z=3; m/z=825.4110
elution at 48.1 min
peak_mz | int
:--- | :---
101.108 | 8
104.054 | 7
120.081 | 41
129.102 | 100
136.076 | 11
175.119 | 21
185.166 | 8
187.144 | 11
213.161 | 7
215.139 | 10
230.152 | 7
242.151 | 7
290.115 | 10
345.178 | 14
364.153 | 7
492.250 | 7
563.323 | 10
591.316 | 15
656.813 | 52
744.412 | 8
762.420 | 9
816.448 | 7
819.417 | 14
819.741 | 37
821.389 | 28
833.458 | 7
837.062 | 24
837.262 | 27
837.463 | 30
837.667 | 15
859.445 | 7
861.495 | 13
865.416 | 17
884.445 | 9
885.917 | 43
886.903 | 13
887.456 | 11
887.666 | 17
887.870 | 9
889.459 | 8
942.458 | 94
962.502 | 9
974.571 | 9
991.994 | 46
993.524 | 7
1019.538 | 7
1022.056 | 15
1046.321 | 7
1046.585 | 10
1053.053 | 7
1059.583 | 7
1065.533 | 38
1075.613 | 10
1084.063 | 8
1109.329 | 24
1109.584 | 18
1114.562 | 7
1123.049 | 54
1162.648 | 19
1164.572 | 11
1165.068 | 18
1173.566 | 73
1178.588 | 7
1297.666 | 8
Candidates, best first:
- KTDFVLETLDNMFRQENAFR | 0.90
Modified residues: none; Monoisotopic mass: 2473.2060 Da; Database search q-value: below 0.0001; Observed mass: 2473.211 Da
Interpreted peaks: y15++ at 942.46; y19++ at 1173.57; y18++ at 1123.05; y10++ at 656.81; y16++ at 991.99; y14++ at 885.92; imm. F at 120.08; y17++ at 1065.53; precursor-NH3+++ at 819.74; y13++ at 821.39; y1 at 175.12; y19-NH3++ at 1165.07; b5 at 591.32; b3 at 345.18; precursor-H2O+++ at 819.42; y19-H2O++ at 1164.57; internal-TL-CO at 187.14; a5 at 563.32; internal-TL at 215.14; a1 at 101.11; internal-VL-CO at 185.17; imm. M at 104.05; b2 at 230.15; internal-TDF at 364.15; internal-VL at 213.16; b4 at 492.25

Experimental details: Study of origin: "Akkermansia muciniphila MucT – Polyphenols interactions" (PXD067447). The sample material stems from Akkermansia muciniphila ATCC BAA-835. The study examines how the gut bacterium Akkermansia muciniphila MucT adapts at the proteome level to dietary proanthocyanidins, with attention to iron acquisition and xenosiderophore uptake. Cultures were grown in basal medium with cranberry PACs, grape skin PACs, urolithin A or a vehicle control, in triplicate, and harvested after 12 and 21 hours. Recorded for this sample: strain: MucT (ATCC BAA-835); material: cells; medium: basal medium; treatment: vehicle control; time: 21 h. Digestion protease: trypsin. Recorded with HCD fragmentation (instrument: Orbitrap Exploris 480).